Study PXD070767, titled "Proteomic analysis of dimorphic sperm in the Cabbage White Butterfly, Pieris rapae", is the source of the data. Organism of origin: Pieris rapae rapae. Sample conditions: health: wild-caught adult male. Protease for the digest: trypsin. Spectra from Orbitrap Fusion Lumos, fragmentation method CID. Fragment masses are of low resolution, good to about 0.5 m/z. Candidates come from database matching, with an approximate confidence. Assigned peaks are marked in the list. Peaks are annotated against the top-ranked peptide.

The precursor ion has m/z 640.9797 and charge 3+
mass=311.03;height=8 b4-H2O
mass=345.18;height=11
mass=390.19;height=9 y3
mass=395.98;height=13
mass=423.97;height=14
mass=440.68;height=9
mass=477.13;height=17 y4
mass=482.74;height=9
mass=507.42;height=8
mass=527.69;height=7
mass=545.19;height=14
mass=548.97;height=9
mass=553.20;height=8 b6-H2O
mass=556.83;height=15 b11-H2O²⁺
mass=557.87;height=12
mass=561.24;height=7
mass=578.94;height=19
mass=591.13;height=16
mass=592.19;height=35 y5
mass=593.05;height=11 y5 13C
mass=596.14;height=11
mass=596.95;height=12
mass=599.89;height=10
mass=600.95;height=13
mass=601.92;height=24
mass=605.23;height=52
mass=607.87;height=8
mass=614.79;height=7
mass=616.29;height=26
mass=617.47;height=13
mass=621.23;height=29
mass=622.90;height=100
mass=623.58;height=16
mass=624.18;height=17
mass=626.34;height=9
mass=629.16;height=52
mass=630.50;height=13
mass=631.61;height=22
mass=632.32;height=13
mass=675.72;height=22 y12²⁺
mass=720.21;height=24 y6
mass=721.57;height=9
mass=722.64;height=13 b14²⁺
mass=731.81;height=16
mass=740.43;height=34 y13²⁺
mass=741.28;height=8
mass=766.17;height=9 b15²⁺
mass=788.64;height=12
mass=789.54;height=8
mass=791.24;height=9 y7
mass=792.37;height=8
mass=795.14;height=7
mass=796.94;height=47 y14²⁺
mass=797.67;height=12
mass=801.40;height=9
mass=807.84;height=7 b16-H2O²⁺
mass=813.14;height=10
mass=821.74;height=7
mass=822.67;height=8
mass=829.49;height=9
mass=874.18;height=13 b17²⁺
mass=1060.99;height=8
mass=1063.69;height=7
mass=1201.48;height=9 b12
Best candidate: EAGALEFLVEAAQDSTNR
Confidence in the match: secure, 99%
Close rivals: none close
Modified residues: none
Elemental formula: C81H129N23O31
Share of listed intensity explained: 28%
Protein: Armadillo repeat-containing protein gudu (PIBRA_LOCUS12891, A0A9P0XJC6)
Position in protein: 324-341
Observed mass: 1919.917 Da